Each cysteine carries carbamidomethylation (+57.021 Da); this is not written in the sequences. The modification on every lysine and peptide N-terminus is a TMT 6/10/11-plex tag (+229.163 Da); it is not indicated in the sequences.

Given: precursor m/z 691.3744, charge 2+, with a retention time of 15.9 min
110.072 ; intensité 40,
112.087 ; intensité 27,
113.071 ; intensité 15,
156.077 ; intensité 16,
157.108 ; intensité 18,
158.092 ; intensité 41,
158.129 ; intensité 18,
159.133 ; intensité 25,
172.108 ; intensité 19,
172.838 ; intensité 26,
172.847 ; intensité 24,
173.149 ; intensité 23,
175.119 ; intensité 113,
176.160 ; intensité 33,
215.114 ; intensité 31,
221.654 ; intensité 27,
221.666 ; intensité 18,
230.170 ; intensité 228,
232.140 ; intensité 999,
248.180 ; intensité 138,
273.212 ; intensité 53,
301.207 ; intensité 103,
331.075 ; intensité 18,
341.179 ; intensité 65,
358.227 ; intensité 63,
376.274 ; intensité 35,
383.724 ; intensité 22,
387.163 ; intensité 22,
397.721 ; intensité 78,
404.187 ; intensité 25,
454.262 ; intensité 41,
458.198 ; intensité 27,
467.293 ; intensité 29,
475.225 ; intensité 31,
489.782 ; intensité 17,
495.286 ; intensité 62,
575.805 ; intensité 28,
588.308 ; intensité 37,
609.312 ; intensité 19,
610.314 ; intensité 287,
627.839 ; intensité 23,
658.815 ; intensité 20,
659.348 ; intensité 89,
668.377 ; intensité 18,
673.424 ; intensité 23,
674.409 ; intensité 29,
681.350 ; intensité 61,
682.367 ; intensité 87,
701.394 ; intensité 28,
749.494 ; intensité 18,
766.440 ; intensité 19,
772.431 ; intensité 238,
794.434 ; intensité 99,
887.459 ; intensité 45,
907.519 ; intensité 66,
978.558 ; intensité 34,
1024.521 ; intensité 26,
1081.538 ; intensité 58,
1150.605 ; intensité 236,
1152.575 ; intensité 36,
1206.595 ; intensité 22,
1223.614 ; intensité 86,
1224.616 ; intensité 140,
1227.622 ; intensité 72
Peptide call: AGHDALLAGDGR (99%)
PTMs: only the fixed ones
Elemental formula: C55[13C]4H97N18[15N]O19
Precursor error: +2.2 ppm
Bonds covered: 10 of 11
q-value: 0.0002
Marked peaks: 175.119 -> y(1), 232.140 -> y(2), 404.187 -> y(4), 475.225 -> y(5), 588.308 -> y(6), 701.394 -> y(7), 772.431 -> y(8), 887.459 -> y(9), 1024.521 -> y(10), 1081.538 -> y(11), 301.207 -> b(1), 358.227 -> b(2), 495.286 -> b(3), 610.314 -> b(4), 681.350 -> b(5), 794.434 -> b(6), 397.721 -> b(6)^2+, 907.519 -> b(7), 454.262 -> b(7)^2+, 978.558 -> b(8), 489.782 -> b(8)^2+, 1150.605 -> b(10), 575.805 -> b(10)^2+, 157.108 -> y(1)-18, 158.092 -> y(1)-17, 215.114 -> y(2)-17, 387.163 -> y(4)-17, 458.198 -> y(5)-17, 273.212 -> a(1), 467.293 -> a(3), 766.440 -> a(6), 682.367 -> parent-18^2+, 110.072 -> immonium H, 112.087 -> immonium R-17, 230.170 -> whole tag

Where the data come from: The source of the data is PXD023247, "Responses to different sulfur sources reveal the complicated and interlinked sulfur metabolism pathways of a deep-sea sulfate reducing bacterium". The biological material was derived from Oceanidesulfovibrio marinus. Experimental condition: run type: fraction series; strain: CS1; material: cells. The proteins had been digested by trypsin. Spectra from Q Exactive Plus, fragmentation method HCD.